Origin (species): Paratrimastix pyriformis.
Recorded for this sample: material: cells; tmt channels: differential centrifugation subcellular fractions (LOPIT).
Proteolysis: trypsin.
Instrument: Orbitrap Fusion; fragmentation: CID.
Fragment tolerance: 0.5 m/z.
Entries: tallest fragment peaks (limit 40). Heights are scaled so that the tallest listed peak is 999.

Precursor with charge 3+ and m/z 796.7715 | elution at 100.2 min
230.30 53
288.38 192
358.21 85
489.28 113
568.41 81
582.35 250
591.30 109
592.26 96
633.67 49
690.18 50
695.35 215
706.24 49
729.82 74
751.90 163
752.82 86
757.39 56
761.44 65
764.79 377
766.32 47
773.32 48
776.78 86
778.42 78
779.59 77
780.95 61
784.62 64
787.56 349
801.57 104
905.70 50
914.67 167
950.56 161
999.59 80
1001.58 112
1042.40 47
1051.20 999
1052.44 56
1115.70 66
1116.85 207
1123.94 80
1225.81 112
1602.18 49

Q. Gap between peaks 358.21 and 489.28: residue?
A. The difference is 131.07, which corresponds to methionine (M), residue mass 131.04.

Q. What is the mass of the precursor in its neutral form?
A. 2387.293 Da, calculated as (m/z − 1.00728) × 3.

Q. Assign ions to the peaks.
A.
ion	m/z
y2 +LR	288.38
y6	690.18
y7 +P	787.56
y9 +LV	999.59
y11 +PE	1225.81
y15++	950.56
b1 +(+229.16)-Q	358.21
b2 +M	489.28
b6++	582.35
b8++ +PE	695.35
b9++ +L	751.90
b10 +V	1602.18
b10++	801.57
b12++ +PE	914.67
b15++ +GTD	1051.20
b3-H2O	568.41
b12-H2O++	905.70
b15-H2O++	1042.40
a5	778.42

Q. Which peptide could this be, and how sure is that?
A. (+229.16)-QMPGYK(+229.16)PELVPEGTDLR
Estimated confidence: confident, 99%

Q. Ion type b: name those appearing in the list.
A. b1, b2, b6, b8, b9, b10, b12 and b15.

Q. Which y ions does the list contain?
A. y2, y6, y7, y9, y11 and y15.

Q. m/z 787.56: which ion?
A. mz=787.56; ion=y7; description=the last 7 residues (PEGTDLR), charge 1+